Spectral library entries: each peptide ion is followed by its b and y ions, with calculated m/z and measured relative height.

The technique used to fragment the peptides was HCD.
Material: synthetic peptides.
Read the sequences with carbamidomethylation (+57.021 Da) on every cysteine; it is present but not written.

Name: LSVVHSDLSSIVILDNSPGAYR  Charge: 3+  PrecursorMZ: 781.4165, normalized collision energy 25
    175.119, 101 <y_1>
    201.123, 79 <b_2>
    338.182, 53 <y_2>
    466.241, 41 <y_4>
    496.743, 72 <y_9^2>
    553.285, 70 <y_10^2>
    563.294, 364 <y_5>
    569.809, 204 <b_11^2>
    602.820, 37 <y_11^2>
    619.343, 439 <b_12^2>
    650.326, 183 <y_6>
    675.885, 207 <b_13^2>
    732.427, 34 <b_14^2>
    764.369, 236 <y_7>
    879.396, 1000 <y_8>
    890.478, 157 <b_17^2>
    938.494, 56 <b_9>
    967.515, 36 <b_19^2>
    972.495, 59 <y_18^2>
    992.480, 338 <y_9>
    1025.526, 108 <b_10>
    1105.564, 179 <y_10>
    1138.610, 145 <b_11>
    1204.632, 45 <y_11>
    1237.679, 292 <b_12>
    1350.763, 112 <b_13>

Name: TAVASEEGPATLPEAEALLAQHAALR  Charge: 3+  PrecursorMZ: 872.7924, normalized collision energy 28
    173.092, 491 <b_2>
    175.119, 63 <y_1>
    272.160, 688 <b_3>
    288.203, 35 <y_2>
    343.198, 309 <b_4>
    359.240, 74 <y_3>
    383.720, 15 <y_7^2>
    430.230, 94 <b_5>
    440.262, 94 <y_8^2>
    496.804, 16 <y_9^2>
    532.322, 11 <y_10^2>
    559.272, 116 <b_6>
    567.336, 134 <y_5>
    596.844, 10 <y_11^2>
    632.362, 17 <y_12^2>
    688.315, 135 <b_7>
    695.395, 117 <y_6>
    745.410, 500 <y_14^2>
    766.432, 229 <y_7>
    801.952, 200 <y_15^2>
    852.476, 168 <y_16^2>
    879.516, 166 <y_8>
    887.994, 39 <y_17^2>
    913.426, 13 <b_10>
    936.521, 868 <y_18^2>
    965.031, 1000 <y_19^2>
    992.600, 77 <y_9>
    1014.474, 21 <b_11>
    1029.553, 434 <y_20^2>
    1063.637, 79 <y_10>
    1094.074, 210 <y_21^2>
    1127.558, 20 <b_12>
    1129.569, 42 <b_23^2>
    1137.590, 423 <y_22^2>
    1165.087, 27 <b_24^2>
    1173.108, 272 <y_23^2>
    1192.680, 54 <y_11>
    1222.643, 21 <y_24^2>
    1263.717, 43 <y_12>
    1392.759, 21 <y_13>
    1489.812, 555 <y_14>
    1602.896, 48 <y_15>
    1703.944, 14 <y_16>

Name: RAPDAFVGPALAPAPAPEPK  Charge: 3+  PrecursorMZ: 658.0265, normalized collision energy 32
    147.113, 78 <y_1>
    187.108, 24 <y_3^2>
    244.166, 206 <y_2>
    319.679, 110 <y_6^2>
    379.203, 38 <b_7^2>
    403.724, 118 <y_8^2>
    407.714, 163 <b_8^2>
    439.243, 20 <y_9^2>
    440.225, 30 <b_4>
    456.240, 242 <b_9^2>
    470.261, 273 <y_4>
    491.759, 175 <b_10^2>
    511.262, 55 <b_5>
    541.298, 29 <y_5>
    548.301, 33 <b_11^2>
    638.351, 494 <y_6>
    709.388, 99 <y_7>
    757.399, 200 <b_7>
    806.441, 1000 <y_8>
    814.421, 476 <b_8>
    877.478, 211 <y_9>
    982.510, 486 <b_10>
    990.562, 48 <y_10>
    1061.599, 23 <y_11>
    1095.595, 71 <b_11>
    1166.632, 133 <b_12>